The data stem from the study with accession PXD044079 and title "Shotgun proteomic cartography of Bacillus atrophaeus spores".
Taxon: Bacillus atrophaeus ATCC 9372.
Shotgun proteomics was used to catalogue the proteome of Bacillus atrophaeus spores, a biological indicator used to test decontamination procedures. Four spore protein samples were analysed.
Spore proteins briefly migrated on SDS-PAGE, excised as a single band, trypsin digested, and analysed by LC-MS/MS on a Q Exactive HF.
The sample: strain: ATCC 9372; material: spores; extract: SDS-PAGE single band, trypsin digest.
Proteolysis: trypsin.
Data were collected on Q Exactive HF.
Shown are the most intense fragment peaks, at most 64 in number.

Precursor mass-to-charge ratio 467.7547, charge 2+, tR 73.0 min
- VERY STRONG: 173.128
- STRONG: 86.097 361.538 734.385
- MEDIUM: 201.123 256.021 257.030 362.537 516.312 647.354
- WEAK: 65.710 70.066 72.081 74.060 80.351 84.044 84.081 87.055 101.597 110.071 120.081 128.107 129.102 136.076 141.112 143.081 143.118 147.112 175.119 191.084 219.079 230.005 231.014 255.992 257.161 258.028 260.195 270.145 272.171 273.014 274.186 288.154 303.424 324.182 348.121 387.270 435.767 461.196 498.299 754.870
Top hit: SLSMELVR
P(correct): 99%
Modifications: none
Calculated mass: 933.4954 Da
Residues whose order the peaks leave open: S1-L2
Fragment annotation: 72.081 = V immonium, 84.044 = E-H2O immonium, 86.097 = L/I immonium, 173.128 = a2, 175.119 = y1, 191.084 = internal SM-CO, 201.123 = b2, 219.079 = internal SM, 257.161 = y2-NH3, 270.145 = b3-H2O, 274.186 = y2, 288.154 = b3, 324.182 = y5^2, 348.121 = internal SME, 387.270 = y3, 498.299 = y4-H2O, 516.312 = y4, 647.354 = y5, 734.385 = y6